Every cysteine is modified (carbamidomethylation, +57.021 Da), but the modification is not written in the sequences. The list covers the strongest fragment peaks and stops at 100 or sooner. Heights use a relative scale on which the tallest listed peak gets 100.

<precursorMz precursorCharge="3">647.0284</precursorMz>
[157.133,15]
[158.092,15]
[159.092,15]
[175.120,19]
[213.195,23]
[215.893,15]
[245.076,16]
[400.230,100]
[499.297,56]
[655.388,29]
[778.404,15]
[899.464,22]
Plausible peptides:
- IAQWLTTLIDEGVVPAGR (90%)
Mass error: +3.0 ppm; Share of listed intensity explained: 84%; Bonds covered: 5 of 17; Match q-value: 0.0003; Precursor neutral mass: 1938.063 Da; Residues the ladder does not order: I1-I9, D10-E11, G12-V13, P15-G17
Assignments: 157.133 a_2, 158.092 y_1-NH3, 159.092 W immonium, 175.120 y_1, 245.076 internal-DE, 400.230 y_4, 499.297 y_5, 655.388 y_7, 899.464 y_9

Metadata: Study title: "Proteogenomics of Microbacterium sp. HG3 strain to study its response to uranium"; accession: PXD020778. Organism(s): Microbacterium sp. Recorded for this sample: strain: HG3. Digested with trypsin. Which instrument? Q Exactive HF.